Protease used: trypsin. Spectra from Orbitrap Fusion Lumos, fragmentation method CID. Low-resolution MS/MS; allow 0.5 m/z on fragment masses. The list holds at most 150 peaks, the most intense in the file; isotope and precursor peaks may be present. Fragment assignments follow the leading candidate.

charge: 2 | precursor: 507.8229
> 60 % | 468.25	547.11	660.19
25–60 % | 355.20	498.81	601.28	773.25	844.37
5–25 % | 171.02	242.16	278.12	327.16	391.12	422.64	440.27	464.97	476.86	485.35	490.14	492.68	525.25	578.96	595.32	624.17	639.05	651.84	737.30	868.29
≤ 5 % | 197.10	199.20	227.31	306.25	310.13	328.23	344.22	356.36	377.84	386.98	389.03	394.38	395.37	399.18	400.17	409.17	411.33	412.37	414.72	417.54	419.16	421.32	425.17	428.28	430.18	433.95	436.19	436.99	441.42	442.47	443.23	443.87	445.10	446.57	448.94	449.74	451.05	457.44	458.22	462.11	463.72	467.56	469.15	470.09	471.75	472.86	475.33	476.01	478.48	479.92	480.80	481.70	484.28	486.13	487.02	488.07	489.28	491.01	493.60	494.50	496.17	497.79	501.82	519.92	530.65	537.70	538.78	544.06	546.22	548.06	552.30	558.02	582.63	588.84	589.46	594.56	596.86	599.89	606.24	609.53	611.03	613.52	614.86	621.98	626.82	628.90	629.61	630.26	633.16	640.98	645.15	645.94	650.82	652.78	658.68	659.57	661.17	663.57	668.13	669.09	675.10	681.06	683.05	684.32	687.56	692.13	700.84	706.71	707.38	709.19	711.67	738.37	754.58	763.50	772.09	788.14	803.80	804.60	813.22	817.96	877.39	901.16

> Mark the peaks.
| m/z | ion |
|---|---|
| 171.02 | b_2 |
| 242.16 | b_3 |
| 278.12 | y_2 |
| 327.16 | a_4 |
| 355.20 | b_4 |
| 356.36 | b_4 13C |
| 391.12 | y_3 |
| 422.64 | y_8^2+ |
| 468.25 | b_5 |
| 469.15 | b_5 13C |
| 490.14 | y_4 |
| 491.01 | y_4 13C |
| 498.81 | parent-H2O^2+ |
| 525.25 | b_6 |
| 547.11 | y_5 |
| 548.06 | y_5 13C |
| 606.24 | b_7-H2O |
| 624.17 | b_7 |
| 660.19 | y_6 |
| 661.17 | y_6 13C |
| 737.30 | b_8 |
| 738.37 | b_8 13C |
| 773.25 | y_7 |
| 844.37 | y_8 |
| 868.29 | b_9 |

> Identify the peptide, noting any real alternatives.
{"GLAILGVLMK": 0.99}

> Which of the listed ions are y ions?
y2, y3, y4, y5, y6, y7 and y8.

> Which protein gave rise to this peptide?
Carbonic anhydrase 1 (Ca1, P13634), residues 141 to 150; it is shared, with other genes numbering 1.

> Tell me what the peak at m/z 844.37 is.
m/z 844.37 represents y_8, namely the last 8 residues (AILGVLMK), charge 1+.

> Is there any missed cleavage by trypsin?
The peptide contains none.